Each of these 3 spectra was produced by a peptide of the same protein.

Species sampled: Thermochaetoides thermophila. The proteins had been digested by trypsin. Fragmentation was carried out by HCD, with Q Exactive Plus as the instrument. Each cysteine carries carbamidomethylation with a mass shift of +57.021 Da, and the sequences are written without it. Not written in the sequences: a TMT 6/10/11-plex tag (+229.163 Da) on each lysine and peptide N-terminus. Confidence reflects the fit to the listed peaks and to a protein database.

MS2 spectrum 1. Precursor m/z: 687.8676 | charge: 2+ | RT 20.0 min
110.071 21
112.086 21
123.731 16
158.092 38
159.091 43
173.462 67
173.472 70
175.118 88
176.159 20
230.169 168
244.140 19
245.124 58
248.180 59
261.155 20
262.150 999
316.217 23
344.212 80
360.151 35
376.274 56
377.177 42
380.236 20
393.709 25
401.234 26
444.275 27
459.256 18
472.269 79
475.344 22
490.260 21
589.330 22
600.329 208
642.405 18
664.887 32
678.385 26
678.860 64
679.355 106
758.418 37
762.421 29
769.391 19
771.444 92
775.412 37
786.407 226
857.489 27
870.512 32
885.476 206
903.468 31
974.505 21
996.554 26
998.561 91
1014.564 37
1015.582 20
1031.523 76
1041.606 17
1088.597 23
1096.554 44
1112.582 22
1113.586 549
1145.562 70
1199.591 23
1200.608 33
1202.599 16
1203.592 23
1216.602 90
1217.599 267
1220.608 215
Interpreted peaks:
y1 +R 175.118
y2 +S 262.150
y3 +D 377.177
y4 +I 490.260
y5 +V 589.330
y6 +W 775.412
y7 +Q 903.468
y8 +A 974.505
y9 +G 1031.523
b1 +N 344.212
b2 +G 401.234
b3 +A 472.269
b4 +Q 600.329
b5 +W 786.407
b6 +V 885.476
b7 +I 998.561
b8 +D 1113.586
b9 +S 1200.608
y1-17 158.092
y2-18 244.140
y2-17 245.124
y3-17 360.151
b8-17 1096.554
a1 316.217
a3 444.275
a5 758.418
parent-18(2+) 678.860
parent-17(2+) 679.355
Imm-R-17 112.086
Imm-W 159.091
whole tag 230.169
Call: NGAQWVIDSR
Conf.: very high

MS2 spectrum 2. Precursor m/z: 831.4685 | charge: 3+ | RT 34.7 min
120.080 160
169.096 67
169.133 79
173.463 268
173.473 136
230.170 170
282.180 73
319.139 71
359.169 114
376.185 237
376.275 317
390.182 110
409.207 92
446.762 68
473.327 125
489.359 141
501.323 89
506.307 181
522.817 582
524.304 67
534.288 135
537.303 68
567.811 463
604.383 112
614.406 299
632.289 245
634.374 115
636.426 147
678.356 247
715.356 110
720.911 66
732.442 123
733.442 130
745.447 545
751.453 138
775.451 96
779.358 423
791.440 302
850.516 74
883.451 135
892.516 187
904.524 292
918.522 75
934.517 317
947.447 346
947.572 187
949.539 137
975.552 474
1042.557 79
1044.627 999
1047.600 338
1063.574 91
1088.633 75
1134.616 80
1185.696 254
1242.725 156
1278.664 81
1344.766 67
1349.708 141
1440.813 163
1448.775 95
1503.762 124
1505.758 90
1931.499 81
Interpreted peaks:
y1 +K 376.275
y3 +LF 636.426
y4 +D 751.453
y5 +V 850.516
y6 +P 947.572
y7 +P 1044.627
y7(2+) 522.817
b3 +GTL 501.323
b4 +I 614.406
b5 +M 745.447
b6 +F 892.516
b7 +G 949.539
b8 +N 1063.574
b9 +A 1134.616
b11 +SG 1278.664
b12 +A 1349.708
b13 +V 1448.775
y4-18 733.442
a3 473.327
int. FGN 319.139
int. DLF 376.185
int. PPVD 409.207
Imm-F 120.080
whole tag 230.170
Call: GTLIMFGNASGAVPPVDLFK
Conf.: high

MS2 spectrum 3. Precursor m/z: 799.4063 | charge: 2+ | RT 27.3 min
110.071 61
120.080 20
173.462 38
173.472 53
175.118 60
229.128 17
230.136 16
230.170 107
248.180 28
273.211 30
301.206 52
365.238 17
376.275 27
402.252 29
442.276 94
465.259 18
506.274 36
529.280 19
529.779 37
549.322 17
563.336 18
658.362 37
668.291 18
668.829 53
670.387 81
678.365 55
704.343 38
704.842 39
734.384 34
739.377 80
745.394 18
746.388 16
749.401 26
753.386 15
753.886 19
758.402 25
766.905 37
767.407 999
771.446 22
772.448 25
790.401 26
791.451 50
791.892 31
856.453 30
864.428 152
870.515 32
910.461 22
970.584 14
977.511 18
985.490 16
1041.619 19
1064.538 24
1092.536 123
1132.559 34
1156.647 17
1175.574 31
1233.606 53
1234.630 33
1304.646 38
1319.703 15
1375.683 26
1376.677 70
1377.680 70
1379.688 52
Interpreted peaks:
y1 +R 175.118
y4 +M[+15.9949]IA 506.274
y6 +LD 734.384
b1 +A 301.206
b2 +T 402.252
b3 +F 549.322
b4 +E 678.365
b5 +A 749.401
b6 +D 864.428
b7 +L 977.511
b8 +D 1092.536
y2-17 229.128
y4-64 442.276
y6-64 670.387
y8-64 856.453
y9-64 985.490
y10-64 1132.559
y11-64 1233.606
b9-64 1175.574
a1 273.211
a8 1064.538
parent-64(2+) 767.407
parent-18(2+) 790.401
Imm-F 120.080
whole tag 230.170
Call: ATFEADLDM[+15.9949]IAR
Conf.: very high

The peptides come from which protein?
Probable quinone oxidoreductase (CTHT_0037650, G0S805, Chaetomium thermophilum).

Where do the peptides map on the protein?
NGAQWVIDSR (200-209), ATFEADLDMIAR (236-247), GTLIMFGNASGAVPPVDLFK (249-268).

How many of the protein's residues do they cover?
Residues covered: 42; residues in the protein: 340; coverage: 12%.